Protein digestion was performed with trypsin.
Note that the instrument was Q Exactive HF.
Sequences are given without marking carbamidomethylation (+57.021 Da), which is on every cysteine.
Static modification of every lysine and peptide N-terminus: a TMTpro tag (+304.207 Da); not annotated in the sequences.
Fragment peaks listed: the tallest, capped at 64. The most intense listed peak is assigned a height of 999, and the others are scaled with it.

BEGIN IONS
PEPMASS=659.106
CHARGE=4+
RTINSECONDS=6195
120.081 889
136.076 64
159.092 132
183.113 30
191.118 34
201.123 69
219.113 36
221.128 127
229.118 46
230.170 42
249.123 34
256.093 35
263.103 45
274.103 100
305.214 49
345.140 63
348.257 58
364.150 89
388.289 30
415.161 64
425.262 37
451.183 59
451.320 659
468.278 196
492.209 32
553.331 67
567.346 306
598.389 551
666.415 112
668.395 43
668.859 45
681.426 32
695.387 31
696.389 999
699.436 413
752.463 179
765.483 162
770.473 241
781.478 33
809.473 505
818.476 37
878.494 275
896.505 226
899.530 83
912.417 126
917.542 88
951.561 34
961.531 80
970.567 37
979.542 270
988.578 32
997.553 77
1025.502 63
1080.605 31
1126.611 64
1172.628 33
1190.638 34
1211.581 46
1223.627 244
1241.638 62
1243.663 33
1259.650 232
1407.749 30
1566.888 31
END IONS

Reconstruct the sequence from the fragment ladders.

The precursor's neutral mass is 2632.395 Da, given m/z 659.106 and charge 4+.

y series | from C-terminus | start H2O + H+ (19.018):
y1 451.320: +432.302 = K(+304.21)
y2 598.389: +147.069 = F
y3 699.436: +101.047 = T
y4 770.473: +71.037 = A
y5 917.542: +147.069 = F
y6 988.578: +71.036 = A
y8 1190.638: +202.060 = a gap, perhaps A + M, or D + S
What is left from the last y ion to MH+: 1442.76 = a stretch that the mass alone does not identify

In the b series, reading runs from the N-terminus and begins at a proton (1.007):
b1 468.278: +467.271 = Y with the terminal +304.21
b2 567.346: +99.068 = V
b3 696.389: +129.043 = E
b4 809.473: +113.084 = L/I
b5 896.505: +87.032 = S
b6 997.553: +101.048 = T
b8 1259.650: +262.097 = a gap, perhaps D + F, or M + M

Across the two ladders, b 1259.650 to the complement of y 1190.638: 184.12 = a gap, perhaps A + L/I

These singly charged ions give only part of the sequence: YVELST[gap 262.097][gap 184.12][gap 202.060]AFATFK. Mass does not tell L from I, so L stands for either.

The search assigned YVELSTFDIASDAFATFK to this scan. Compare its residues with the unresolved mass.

FD accounts for the 262.097 gap (calc. 262.095).
IA accounts for the 184.12 gap (calc. 184.121).
SD accounts for the 202.060 gap (calc. 202.059).
Whole peptide: calculated 2632.392 Da, measured 2632.395.

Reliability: high, 99%
Annotated peaks: {"b3": 696.389, "Imm-F": 120.081, "y1": 451.320, "y2": 598.389, "b4": 809.473, "y3": 699.436, "b2": 567.346, "b5-H2O": 878.494, "b6-H2O": 979.542, "y4": 770.473, "b8": 1259.650, "b5": 896.505, "b1": 468.278, "y4-H2O": 752.463, "internal TF-CO": 221.128, "internal ASD": 274.103, "internal TFD": 364.150, "y5": 917.542, "y5-H2O": 899.530, "b6": 997.553, "internal LS": 201.123, "b7-H2O": 1126.611, "Imm-Y": 136.076, "internal ASDA": 345.140, "b8-H2O": 1241.638, "internal STFD": 451.183, "whole tag": 305.214, "internal VE": 229.118, "internal FD": 263.103, "a3": 668.395, "y6-H2O": 970.567, "internal AF": 219.113, "internal ASD-H2O": 256.093, "internal AF-CO": 191.118, "internal TF": 249.123, "y8": 1190.638, "y8-H2O": 1172.628, "a4": 781.478, "y9-H2O": 1243.663, "y3-H2O": 681.426, "y6": 988.578, "internal LS-H2O": 183.113}